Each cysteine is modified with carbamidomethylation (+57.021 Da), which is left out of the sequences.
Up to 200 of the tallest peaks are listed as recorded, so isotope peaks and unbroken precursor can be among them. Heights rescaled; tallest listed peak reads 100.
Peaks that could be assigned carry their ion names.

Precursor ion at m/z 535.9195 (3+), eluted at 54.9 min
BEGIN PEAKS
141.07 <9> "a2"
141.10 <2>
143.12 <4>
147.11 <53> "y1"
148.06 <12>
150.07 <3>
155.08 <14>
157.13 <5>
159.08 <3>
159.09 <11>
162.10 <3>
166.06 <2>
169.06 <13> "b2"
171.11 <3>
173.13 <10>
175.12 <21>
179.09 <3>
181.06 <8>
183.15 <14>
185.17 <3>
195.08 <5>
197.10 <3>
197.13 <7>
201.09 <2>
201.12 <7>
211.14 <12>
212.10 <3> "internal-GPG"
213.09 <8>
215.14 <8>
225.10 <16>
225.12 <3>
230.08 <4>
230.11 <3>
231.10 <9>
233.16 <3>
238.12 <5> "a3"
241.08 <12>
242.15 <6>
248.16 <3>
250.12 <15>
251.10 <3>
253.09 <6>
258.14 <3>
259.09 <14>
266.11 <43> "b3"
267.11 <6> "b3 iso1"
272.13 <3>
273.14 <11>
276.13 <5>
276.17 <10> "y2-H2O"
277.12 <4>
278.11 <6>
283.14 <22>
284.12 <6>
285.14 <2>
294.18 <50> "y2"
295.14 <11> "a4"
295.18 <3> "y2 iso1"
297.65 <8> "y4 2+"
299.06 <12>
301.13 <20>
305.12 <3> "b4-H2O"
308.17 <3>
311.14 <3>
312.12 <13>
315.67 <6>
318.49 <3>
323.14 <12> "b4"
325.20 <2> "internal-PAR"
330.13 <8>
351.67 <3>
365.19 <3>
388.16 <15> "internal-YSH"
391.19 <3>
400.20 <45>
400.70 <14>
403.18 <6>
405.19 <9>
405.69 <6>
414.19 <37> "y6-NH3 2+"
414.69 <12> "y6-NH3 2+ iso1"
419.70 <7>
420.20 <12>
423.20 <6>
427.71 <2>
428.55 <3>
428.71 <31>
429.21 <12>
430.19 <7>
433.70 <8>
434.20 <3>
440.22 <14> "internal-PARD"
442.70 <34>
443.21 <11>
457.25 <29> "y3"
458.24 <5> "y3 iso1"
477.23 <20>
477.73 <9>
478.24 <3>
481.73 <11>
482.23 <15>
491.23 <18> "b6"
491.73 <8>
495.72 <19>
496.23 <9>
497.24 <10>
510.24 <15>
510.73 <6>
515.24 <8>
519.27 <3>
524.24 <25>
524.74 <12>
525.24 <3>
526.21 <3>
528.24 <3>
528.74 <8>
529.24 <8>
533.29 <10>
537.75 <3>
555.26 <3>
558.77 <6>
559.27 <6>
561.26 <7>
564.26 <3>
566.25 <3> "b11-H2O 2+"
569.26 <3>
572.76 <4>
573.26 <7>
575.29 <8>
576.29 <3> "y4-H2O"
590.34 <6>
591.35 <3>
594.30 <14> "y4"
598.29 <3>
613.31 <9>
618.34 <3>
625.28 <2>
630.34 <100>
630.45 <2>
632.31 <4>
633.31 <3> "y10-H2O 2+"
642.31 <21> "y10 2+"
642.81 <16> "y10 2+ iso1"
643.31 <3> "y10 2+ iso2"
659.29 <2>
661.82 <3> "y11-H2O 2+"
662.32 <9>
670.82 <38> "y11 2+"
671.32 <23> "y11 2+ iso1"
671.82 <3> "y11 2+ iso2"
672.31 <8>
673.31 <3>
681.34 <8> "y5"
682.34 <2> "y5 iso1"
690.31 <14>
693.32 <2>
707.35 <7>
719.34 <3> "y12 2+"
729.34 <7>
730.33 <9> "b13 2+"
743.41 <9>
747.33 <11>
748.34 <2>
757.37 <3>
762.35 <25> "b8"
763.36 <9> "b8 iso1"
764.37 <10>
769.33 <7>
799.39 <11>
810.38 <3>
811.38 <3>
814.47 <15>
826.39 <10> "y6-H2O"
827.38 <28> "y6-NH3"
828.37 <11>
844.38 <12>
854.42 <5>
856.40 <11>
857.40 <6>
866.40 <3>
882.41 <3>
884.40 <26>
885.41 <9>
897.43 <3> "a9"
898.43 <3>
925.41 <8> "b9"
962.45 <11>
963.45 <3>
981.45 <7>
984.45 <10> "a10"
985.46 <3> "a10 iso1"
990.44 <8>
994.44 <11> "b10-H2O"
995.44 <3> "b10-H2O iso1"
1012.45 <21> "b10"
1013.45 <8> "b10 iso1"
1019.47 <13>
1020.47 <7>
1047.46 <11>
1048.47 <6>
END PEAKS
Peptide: (-17.03)-QGPGPARDYSHYFK
Estimated confidence: confident
Also possible: nothing close
Mods: cyclisation to pyroglutamate on the N-terminus
Chemical formula: C74H100N20O21
Monoisotopic mass: 1604.7372 Da
Mass error: -0.3 ppm
Share of listed intensity explained: 33%
Backbone bonds with an ion: 10 of 13
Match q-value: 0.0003
Protein match: Keratin, type I cytoskeletal 19 (A0A3Q2L5E0)
Protein positions: 119-132
Observed mass: 1604.737 Da
Order not fixed by the main ion series: Q1-G2, P5-A6, R7-D8
Likely also present: EEALPLMNR (2+, m/z 536.78): y1 175.12, b2 259.09, b3 330.13, y4 533.29, y5 630.34, b8 898.43

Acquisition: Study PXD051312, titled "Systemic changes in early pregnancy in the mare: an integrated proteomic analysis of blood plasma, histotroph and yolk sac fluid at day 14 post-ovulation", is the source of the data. Organism: Equus caballus. Protein digestion was performed with trypsin. MS/MS fragmentation: HCD.